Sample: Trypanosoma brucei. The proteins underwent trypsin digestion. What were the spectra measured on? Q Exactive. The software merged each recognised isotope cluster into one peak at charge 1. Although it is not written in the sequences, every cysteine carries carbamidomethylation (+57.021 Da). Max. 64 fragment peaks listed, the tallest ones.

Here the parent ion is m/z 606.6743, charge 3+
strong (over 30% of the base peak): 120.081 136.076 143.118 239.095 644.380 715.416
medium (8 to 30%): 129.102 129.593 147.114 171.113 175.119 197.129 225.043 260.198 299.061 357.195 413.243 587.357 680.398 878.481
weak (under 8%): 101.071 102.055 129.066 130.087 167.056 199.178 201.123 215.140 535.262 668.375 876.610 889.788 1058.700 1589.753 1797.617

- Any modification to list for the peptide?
  None to report.

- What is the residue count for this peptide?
  Peptide length = 17 residues.

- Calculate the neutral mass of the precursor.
  The expression (m/z − 1.00728) × 3 evaluates to 1817.001 Da.

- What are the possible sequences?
  AVELLTALEYAGPMVLK
Certainty: very strong, 99%

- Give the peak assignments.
  101.071 (internal-AG-28), 102.055 (imm(E)), 129.066 (internal-AG), 129.102 (y1-18), 130.087 (y1-17), 136.076 (imm(Y)), 143.118 (a2), 147.114 (y1), 171.113 (b2), 197.129 (internal-LT-18), 215.140 (internal-LT), 260.198 (y2), 413.243 (b4), 587.357 (y5), 644.380 (y6), 680.398 (b7-18), 715.416 (y7), 878.481 (y8)

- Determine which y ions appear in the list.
  y1, y2, y5, y6, y7 and y8.

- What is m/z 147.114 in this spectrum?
  The signal at m/z 147.114 is annotated y1: the last residue (K), charge 1+.

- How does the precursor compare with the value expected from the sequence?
  Calculated m/z 606.6742 implies an error of +0.1 ppm.

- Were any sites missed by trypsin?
  Zero.